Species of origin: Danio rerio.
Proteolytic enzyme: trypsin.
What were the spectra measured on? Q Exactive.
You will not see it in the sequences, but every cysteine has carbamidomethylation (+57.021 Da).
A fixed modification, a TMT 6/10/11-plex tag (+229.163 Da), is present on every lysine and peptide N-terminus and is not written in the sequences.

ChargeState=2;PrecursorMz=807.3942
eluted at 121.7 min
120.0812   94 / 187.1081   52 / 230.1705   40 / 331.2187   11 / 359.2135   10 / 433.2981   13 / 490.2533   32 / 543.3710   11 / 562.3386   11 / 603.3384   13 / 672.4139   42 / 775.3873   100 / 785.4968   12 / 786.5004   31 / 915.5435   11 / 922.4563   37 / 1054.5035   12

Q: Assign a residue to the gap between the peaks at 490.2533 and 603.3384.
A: The residue matching the gap of 113.0851 is leucine or isoleucine (L/I), residue mass 113.0841.

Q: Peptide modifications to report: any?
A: No reportable modification.

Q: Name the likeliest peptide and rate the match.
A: EMLGDFMFNIPA
Estimated confidence: 99%
Runners-up: none

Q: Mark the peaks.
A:
120.0812 → F immonium
187.1081 → y2
230.1705 → tag ion
331.2187 → a1
359.2135 → b1
490.2533 → b2
603.3384 → b3
775.3873 → b5
922.4563 → b6

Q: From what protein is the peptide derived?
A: Uncharacterized protein ces2b (ces2b, A0A8M9PZ17), residues 406 to 417.

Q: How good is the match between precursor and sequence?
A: Compared with the calculated m/z (807.3989), the error amounts to -5.8 ppm.

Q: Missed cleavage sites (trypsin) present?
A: Count: 0.